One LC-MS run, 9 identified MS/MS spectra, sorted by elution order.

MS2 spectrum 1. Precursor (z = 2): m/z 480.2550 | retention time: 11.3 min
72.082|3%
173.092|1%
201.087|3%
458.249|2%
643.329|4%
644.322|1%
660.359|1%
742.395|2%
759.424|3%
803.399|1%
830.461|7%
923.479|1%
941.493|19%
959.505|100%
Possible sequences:
1. EAVGQSRGR 90%
Elemental formula: C37H66N16O14
Matched intensity: 85%
Organism: Homo sapiens
Residues the ladder does not order: G4-R9
Peak assignments: {"72.082": "V immonium", "173.092": "a2", "201.087": "b2", "458.249": "y4-NH3", "643.329": "y6-NH3", "660.359": "y6", "742.395": "y7-NH3", "759.424": "y7", "830.461": "y8", "959.505": "precursor"}

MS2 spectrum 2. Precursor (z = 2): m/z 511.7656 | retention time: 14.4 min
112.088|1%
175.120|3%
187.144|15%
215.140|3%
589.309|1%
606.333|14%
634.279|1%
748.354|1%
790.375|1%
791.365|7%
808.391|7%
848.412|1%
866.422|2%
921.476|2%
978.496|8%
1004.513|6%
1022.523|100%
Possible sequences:
1. TISDSTSRR 99%
Elemental formula: C39H71N15O17
Matched intensity: 89%
Organism: Homo sapiens
Residues the ladder does not order: S3-D4, S5-R8
Peak assignments: {"112.088": "R-NH3 immonium", "175.120": "y1", "187.144": "a2", "215.140": "b2", "589.309": "y5-NH3", "606.333": "y5", "790.375": "y7-H2O", "791.365": "y7-NH3", "808.391": "y7", "848.412": "b8", "921.476": "y8", "1022.523": "precursor"}

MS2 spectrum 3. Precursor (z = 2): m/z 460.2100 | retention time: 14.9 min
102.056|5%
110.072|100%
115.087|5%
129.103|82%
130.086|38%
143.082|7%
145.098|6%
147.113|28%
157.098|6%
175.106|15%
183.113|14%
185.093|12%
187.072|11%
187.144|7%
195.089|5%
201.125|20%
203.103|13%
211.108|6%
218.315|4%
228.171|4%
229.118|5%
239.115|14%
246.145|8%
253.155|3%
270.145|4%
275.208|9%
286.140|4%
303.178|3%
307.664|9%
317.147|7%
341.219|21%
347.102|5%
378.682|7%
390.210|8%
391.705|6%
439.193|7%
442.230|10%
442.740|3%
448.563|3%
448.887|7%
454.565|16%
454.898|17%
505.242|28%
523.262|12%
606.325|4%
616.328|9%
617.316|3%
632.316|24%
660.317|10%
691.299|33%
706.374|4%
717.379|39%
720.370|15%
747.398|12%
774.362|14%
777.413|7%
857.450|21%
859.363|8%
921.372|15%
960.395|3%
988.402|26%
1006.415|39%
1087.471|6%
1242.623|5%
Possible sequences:
1. EVGEDSGAR 90%
Elemental formula: C35H58N12O17
Matched intensity: 13%
Organism: Homo sapiens
Residues the ladder does not order: E1-V2, G7-R9
Peak assignments: {"102.056": "a1", "201.125": "a2", "211.108": "b2-H2O", "229.118": "b2", "286.140": "b3", "303.178": "y3", "390.210": "y4", "505.242": "y5", "691.299": "y7"}
Probably mixed in: HTINGHNCEVKK [z=3] - y1 147.113, b2 239.115, y2 275.208, b5 523.262, y5 606.325, b6 660.317, y6 720.370, b7 774.362, b9 1006.415, y11 1242.623

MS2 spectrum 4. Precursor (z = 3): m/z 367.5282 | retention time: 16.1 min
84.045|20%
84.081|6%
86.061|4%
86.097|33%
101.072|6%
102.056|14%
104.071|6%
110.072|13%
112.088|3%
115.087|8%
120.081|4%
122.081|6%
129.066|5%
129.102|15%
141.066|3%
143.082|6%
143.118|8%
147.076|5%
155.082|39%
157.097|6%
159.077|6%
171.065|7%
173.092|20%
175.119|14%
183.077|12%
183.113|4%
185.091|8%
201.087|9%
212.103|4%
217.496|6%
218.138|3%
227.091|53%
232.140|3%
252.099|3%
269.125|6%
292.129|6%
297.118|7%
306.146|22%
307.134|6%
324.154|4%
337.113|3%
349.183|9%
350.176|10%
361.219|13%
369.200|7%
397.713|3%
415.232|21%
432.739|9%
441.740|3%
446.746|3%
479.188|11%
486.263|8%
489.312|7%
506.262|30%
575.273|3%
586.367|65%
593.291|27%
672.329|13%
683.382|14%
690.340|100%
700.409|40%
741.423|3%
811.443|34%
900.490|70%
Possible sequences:
1. EAAENPKSVR 99%
Elemental formula: C45H77N15O17
Matched intensity: 41%
Organism: Homo sapiens
Residues the ladder does not order: S8-V9
Peak assignments: {"84.045": "E-H2O immonium", "84.081": "K-NH3 immonium", "102.056": "a1", "112.088": "R-NH3 immonium", "173.092": "a2", "175.119": "y1", "183.077": "b2-H2O", "201.087": "b2", "361.219": "y3", "415.232": "y7++", "441.740": "y8-H2O++", "486.263": "y9++", "489.312": "y4", "586.367": "y5", "683.382": "y6-NH3", "700.409": "y6", "811.443": "y7-H2O", "900.490": "y8"}

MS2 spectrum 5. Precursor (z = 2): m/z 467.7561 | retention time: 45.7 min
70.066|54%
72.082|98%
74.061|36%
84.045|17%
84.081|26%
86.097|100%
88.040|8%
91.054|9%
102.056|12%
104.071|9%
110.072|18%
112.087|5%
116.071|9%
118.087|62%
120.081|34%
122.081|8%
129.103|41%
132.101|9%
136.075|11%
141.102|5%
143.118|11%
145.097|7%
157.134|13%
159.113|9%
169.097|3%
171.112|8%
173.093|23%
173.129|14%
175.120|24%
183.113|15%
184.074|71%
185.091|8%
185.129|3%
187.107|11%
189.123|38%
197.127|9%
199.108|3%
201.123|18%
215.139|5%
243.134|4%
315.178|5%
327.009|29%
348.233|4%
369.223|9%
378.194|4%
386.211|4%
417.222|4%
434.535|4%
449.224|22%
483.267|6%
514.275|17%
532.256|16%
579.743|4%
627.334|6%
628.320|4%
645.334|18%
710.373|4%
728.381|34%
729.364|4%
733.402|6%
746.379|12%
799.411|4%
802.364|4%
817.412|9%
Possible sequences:
1. KMNGTLTAV 95%
Elemental formula: C39H71N11O13S
Matched intensity: 43%
Organism: Homo sapiens
Residues the ladder does not order: K1-T5
Peak assignments: {"72.082": "V immonium", "74.061": "T immonium", "84.081": "K-NH3 immonium", "86.097": "L/I immonium", "118.087": "y1", "171.112": "y2-H2O", "189.123": "y2", "532.256": "b5", "627.334": "b6-H2O", "628.320": "b6-NH3", "645.334": "b6", "728.381": "b7-H2O", "729.364": "b7-NH3", "746.379": "b7", "799.411": "b8-H2O", "817.412": "b8"}

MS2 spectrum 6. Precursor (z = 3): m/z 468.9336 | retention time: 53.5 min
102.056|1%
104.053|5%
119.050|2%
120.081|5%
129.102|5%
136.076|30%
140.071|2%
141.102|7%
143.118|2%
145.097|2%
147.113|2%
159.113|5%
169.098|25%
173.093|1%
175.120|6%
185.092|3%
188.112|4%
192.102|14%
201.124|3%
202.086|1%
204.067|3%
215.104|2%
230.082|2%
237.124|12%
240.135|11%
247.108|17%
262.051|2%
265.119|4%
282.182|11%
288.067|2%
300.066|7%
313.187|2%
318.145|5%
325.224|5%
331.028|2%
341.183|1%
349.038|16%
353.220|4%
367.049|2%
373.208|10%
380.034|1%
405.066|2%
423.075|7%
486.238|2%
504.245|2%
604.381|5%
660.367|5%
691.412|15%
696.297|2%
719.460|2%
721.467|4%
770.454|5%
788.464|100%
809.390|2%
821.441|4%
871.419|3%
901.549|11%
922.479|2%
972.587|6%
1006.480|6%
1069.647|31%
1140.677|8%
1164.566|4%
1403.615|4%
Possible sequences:
1. YTAPALPSSIRTK 99%
Elemental formula: C63H105N17O19
Matched intensity: 69%
Organism: Homo sapiens
Residues the ladder does not order: Y1-T2, S9-T12
Peak assignments: {"129.102": "y1-H2O", "136.076": "Y immonium", "141.102": "AP-CO internal", "145.097": "TA-CO internal", "147.113": "y1", "169.098": "AP internal", "173.093": "TA internal", "185.092": "PS internal", "201.124": "SI internal", "237.124": "a2", "240.135": "APA internal", "247.108": "b2-H2O", "265.119": "b2", "282.182": "PAL internal", "318.145": "b3-H2O", "341.183": "TAPA internal", "353.220": "APAL internal", "486.238": "b5-H2O", "504.245": "b5", "604.381": "y5", "691.412": "y6", "770.454": "y7-H2O", "788.464": "y7", "901.549": "y8", "972.587": "y9", "1069.647": "y10", "1140.677": "y11"}

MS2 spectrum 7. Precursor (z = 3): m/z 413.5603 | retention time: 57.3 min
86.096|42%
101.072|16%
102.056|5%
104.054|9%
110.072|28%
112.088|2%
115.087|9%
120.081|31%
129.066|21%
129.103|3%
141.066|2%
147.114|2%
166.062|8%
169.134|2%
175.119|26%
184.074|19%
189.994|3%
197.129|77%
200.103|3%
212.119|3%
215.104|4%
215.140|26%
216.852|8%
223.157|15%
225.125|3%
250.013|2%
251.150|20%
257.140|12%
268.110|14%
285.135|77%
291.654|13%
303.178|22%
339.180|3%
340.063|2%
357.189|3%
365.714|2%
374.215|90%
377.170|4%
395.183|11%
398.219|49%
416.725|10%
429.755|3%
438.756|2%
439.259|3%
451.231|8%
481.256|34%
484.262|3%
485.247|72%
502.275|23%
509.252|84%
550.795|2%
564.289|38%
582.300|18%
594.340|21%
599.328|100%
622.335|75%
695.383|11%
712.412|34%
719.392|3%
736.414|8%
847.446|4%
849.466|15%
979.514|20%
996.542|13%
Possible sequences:
1. EIFHLPQAQR 99%
Elemental formula: C56H87N17O15
Matched intensity: 75%
Residues the ladder does not order: E1-I2
Peak assignments: {"86.096": "L/I immonium", "101.072": "Q immonium", "102.056": "a1", "110.072": "H immonium", "112.088": "R-NH3 immonium", "120.081": "F immonium", "175.119": "y1", "200.103": "QA internal", "215.140": "a2", "223.157": "HL-CO internal", "225.125": "b2-H2O", "251.150": "HL internal", "257.140": "FH-CO internal", "285.135": "FH internal", "291.654": "y5-NH3++", "303.178": "y2", "357.189": "y3-NH3", "374.215": "y3", "398.219": "IFH internal", "416.725": "y7-NH3++", "484.262": "y4-H2O", "485.247": "y4-NH3", "502.275": "y4", "509.252": "b4-H2O", "582.300": "y5-NH3", "599.328": "y5", "622.335": "b5-H2O", "695.383": "y6-NH3", "712.412": "y6", "719.392": "b6-H2O", "847.446": "b7-H2O", "849.466": "y7", "979.514": "y8-NH3", "996.542": "y8"}

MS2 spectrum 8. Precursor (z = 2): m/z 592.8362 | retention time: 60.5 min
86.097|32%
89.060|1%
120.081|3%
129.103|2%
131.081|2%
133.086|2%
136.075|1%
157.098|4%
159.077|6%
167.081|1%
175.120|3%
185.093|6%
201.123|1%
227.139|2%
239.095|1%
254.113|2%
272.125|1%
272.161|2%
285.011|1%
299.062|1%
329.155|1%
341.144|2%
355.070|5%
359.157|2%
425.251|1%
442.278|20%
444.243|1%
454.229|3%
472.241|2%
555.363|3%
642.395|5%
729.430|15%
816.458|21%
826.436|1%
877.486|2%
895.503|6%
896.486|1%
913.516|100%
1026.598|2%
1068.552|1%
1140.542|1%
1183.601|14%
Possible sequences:
1. SAIPSSSIPLGR 99%
Elemental formula: C51H89N15O17
Matched intensity: 83%
Organism: Homo sapiens
Residues the ladder does not order: S1-A2, P9-G11
Peak assignments: {"86.097": "L/I immonium", "131.081": "a2", "157.098": "PS-CO internal", "159.077": "b2", "167.081": "PS-H2O internal", "175.120": "y1", "185.093": "PS internal", "201.123": "SI internal", "254.113": "PSS-H2O internal", "272.125": "PSS internal", "272.161": "b3", "359.157": "PSSS internal", "425.251": "y4-NH3", "442.278": "y4", "472.241": "PSSSI internal", "555.363": "y5", "642.395": "y6", "729.430": "y7", "816.458": "y8", "895.503": "y9-H2O", "896.486": "y9-NH3", "913.516": "y9", "1026.598": "y10"}

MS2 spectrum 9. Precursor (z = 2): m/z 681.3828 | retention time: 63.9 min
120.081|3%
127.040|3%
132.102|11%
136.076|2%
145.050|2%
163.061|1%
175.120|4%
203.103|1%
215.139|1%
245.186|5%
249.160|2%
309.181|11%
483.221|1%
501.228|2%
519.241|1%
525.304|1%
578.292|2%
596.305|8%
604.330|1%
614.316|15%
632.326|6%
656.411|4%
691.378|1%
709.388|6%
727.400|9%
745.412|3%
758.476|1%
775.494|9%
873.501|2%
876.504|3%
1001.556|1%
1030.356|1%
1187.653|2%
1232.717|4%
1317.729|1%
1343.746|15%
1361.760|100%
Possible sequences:
1. ETLQDFRVVVR 90%
Elemental formula: C60H100N18O18
Matched intensity: 51%
Organism: Homo sapiens
Residues the ladder does not order: T2-D5, F6-V10
Peak assignments: {"120.081": "F immonium", "175.120": "y1", "203.103": "a2", "758.476": "y6-NH3", "775.494": "y6", "873.501": "y7-NH3", "1001.556": "y8-NH3", "1187.653": "b10", "1232.717": "y10", "1361.760": "precursor"}

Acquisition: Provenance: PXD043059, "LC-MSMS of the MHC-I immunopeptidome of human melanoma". The sample was prepared from Homo sapiens. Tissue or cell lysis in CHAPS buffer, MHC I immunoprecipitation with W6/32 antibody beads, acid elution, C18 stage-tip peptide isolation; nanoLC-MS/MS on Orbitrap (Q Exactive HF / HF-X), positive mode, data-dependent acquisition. Experimental condition: extract: MHC class I immunoprecipitated peptides. The peptides under study were measured in the absence of a protease digestion step.